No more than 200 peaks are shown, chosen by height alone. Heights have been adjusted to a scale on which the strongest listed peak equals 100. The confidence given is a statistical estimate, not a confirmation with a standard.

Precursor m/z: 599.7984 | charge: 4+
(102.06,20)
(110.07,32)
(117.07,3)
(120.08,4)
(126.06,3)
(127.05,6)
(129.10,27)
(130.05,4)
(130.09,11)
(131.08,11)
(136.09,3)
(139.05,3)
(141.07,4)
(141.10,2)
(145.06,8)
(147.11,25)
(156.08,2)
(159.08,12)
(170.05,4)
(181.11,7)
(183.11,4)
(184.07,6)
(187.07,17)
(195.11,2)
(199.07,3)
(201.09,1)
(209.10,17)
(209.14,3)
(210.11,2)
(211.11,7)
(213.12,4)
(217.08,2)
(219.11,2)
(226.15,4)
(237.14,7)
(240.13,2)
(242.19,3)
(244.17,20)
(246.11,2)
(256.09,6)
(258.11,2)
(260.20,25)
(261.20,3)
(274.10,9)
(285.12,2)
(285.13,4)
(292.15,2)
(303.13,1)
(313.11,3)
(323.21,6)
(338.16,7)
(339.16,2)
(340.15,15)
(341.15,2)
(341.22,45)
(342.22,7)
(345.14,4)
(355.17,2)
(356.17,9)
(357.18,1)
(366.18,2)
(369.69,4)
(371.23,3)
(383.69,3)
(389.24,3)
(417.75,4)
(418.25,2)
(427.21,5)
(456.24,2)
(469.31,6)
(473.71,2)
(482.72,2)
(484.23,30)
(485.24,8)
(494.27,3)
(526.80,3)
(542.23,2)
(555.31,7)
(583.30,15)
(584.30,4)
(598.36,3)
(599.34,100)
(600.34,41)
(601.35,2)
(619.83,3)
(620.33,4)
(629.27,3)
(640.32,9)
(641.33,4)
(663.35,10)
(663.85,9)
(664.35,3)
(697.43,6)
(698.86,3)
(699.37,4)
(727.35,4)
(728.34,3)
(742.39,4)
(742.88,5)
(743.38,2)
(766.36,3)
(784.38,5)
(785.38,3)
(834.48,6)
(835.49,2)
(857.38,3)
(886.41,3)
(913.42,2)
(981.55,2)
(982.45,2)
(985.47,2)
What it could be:
* HAFAGVGSGESASGEAFHVEKPPK, probability 0.99
Modifications: none; Elemental formula: C106H158N30O34; Theoretical neutral mass: 2395.1557 Da; Error: +3.7 ppm; Intensity explained: 67%; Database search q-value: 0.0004; Precursor neutral mass: 2395.164 Da; Residues whose order the peaks leave open: H1-A2, G14-E15, V19-E20
Peak annotations: 341.22: y3, 110.07: imm H, 484.23: b5, 129.10: y1-18, 147.11: y1, 102.06: imm E, 244.17: y2, 187.07: GE internal, 209.10: b2, 583.30: b6, 159.08: SA internal, 131.08: SA-28 internal, 130.09: y1-17, 663.35: y12(2+), 274.10: SGE internal, 356.17: b3, 640.32: b7, 663.85: y12(2+)+i, 145.06: GS internal, 485.24: b5+i, 342.22: y3+i, 181.11: a2, 338.16: b3-18, 237.14: HV internal, 555.31: a6, 323.21: y3-18, 697.43: y6, 834.48: y7, 127.05: GS-18 internal, 469.31: y4, 256.09: SGE-18 internal, 784.38: b9, 427.21: b4, 742.88: y14(2+)+i, 417.75: y7(2+), 620.33: y11(2+)+i, 226.15: y2-18, 141.07: SA-18 internal, 120.08: imm F, 641.33: b7+i, 727.35: b8, 345.14: GESA internal, 285.13: FH internal, 742.39: y14(2+), 699.37: y13(2+)+i, 584.30: b6+i, 494.27: HVEK internal, 619.83: y11(2+), 526.80: y9(2+), 117.07: GS-28 internal, 199.07: ES-18 internal, 698.86: y13(2+), 785.38: b9+i, 664.35: y12(2+)+2i, 209.14: HV-28 internal, 383.69: b9-18(2+), 766.36: b9-18, 418.25: y7(2+)+i, 913.42: b10, 195.11: PP internal, 366.18: HVE internal, 456.24: a5, 355.17: b8-18(2+), 258.11: GEA internal, 981.55: y8, 339.16: b3-18+i, 246.11: SAS internal, 292.15: b6(2+), 219.11: AF internal, 210.11: b2+i, 743.38: y14(2+)+2i, 835.49: y7+i, 217.08: ES internal, 982.45: b11-18, 303.13: SASG internal, 357.18: b3+i, 201.09: EA internal

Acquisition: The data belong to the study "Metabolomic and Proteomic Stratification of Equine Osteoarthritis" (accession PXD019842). Derived from Equus caballus. Conditions of this sample: material: synovial fluid; extract: native (no depletion). The protease here was trypsin. Data were collected on Q Exactive.